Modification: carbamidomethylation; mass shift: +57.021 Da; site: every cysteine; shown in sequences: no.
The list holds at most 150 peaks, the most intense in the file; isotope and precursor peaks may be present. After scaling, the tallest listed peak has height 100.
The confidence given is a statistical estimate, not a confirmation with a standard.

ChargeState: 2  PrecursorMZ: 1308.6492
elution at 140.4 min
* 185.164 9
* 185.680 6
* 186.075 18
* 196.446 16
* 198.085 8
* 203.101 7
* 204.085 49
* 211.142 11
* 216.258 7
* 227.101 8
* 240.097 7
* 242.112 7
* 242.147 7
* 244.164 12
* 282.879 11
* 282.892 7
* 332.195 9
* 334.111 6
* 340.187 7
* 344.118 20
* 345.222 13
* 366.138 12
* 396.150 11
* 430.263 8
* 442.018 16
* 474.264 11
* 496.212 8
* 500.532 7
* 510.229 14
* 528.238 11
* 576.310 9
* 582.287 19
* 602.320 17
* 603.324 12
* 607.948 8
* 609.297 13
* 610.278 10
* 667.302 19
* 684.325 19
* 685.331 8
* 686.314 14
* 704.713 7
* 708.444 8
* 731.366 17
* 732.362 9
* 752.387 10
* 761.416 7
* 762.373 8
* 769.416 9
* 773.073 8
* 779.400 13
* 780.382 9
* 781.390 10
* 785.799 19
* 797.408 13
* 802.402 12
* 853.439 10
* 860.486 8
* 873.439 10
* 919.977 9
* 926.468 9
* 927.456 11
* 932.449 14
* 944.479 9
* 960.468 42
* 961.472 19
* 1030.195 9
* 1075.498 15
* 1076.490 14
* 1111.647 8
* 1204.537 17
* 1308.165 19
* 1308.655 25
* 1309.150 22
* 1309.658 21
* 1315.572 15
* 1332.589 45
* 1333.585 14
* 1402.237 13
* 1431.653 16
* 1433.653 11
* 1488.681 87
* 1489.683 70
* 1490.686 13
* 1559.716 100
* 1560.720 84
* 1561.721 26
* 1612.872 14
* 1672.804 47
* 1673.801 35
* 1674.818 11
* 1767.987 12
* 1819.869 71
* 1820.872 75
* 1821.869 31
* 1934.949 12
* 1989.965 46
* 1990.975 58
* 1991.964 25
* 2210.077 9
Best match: LAGGNDVGIFIAGVQEDSAAEQEGLR
Match confidence: secure
Elemental formula: C111H178N32O41
Calculated monoisotopic mass: 2615.2827 Da
Explained intensity: 67%
From protein: Tight junction protein 2a (zona occludens 2) (TJP2, A0A671XIC6)
Measured neutral mass: 2615.284 Da
Annotation:
y3: 345.22
y4: 474.26
y5: 602.32
y6: 731.37
y7: 802.40
y8: 873.44
y9: 960.47
y10: 1075.50
y11: 1204.54
y12: 1332.59
y13: 1431.65
y14: 1488.68
y15: 1559.72
y16: 1672.80
y17: 1819.87
y19: 1989.97
b3: 242.15
b6: 528.24
b8: 684.33
b9: 797.41
b10: 944.48
y12-17: 1315.57
b6-18: 510.23
b7-18: 609.30
b7-17: 610.28
b8-17: 667.30
b9-18: 779.40
b9-17: 780.38
b10-18: 926.47
b10-17: 927.46
a9: 769.42
internal FIA: 332.20
internal GGND: 344.12
y5+i: 603.32
b8+i: 685.33
y9+i: 961.47
y12+i: 1333.59
y14+i: 1489.68
y14+2i: 1490.69
y15+i: 1560.72
y15+2i: 1561.72
y16+i: 1673.80
y16+2i: 1674.82
y17+i: 1820.87
y17+2i: 1821.87
y19+i: 1990.98
y19+2i: 1991.96

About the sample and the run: The sample was prepared from Sparus aurata. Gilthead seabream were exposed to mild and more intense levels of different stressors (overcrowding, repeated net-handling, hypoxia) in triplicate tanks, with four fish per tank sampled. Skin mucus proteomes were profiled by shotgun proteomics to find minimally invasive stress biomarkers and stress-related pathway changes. The sample: material: skin mucus; treatment: hypoxia. Digestion of the proteins employed trypsin. What were the spectra measured on? Q Exactive.